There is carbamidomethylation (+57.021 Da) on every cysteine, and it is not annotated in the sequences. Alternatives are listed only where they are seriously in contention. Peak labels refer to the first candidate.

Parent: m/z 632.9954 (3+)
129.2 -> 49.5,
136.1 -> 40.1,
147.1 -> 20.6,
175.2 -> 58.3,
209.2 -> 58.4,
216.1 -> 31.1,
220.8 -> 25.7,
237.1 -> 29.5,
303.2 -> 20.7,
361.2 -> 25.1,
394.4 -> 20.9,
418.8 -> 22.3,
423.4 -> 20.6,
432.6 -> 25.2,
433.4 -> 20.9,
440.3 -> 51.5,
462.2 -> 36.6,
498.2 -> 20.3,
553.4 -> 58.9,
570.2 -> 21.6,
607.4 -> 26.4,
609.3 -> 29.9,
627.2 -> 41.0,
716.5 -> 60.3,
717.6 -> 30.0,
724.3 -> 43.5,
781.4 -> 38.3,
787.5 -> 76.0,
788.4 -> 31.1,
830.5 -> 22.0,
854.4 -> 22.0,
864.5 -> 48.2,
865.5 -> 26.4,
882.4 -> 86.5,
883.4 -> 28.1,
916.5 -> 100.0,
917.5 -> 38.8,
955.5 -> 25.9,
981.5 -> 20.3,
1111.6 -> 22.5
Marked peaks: y1 +R = 175.2 | y2 +K = 303.2 | y3 +H = 440.3 | y3(2+) = 220.8 | y4 +L = 553.4 | y5 +Y = 716.5 | y6 +A = 787.5 | y6(2+) = 394.4 | y7 +E = 916.5 | b4 = 462.2 | b5 +F = 609.3 | b6 +D = 724.3 | b7 +G = 781.4 | b8 +T = 882.4 | b9 +V = 981.5 | b8-18 = 864.5 | b8-18(2+) = 432.6 | a1 = 129.2 | precursor-18(3+) = 627.2 | immonium Y = 136.1 | y5 iso1 = 717.6 | y6 iso1 = 788.4 | b8-18 iso1 = 865.5 | b8 iso1 = 883.4 | y7 iso1 = 917.5
Peptide: RAAYFDGTVEAYLHKR
Certainty: almost certain, 99%
Runners-up: n/a
Mods: none
Calculated mass: 1895.9642 Da
Bonds covered: 12 of 15
Protein: Elongation factor Ts (tsf, A0QVB9)
Order taken from the database: R1-Y4

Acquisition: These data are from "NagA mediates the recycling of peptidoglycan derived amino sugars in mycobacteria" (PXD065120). The sample material stems from Mycolicibacterium smegmatis. The digestion used trypsin. The experiment used Orbitrap Fusion as its mass spectrometer. MS2 resolution: low (0.5 m/z tolerance).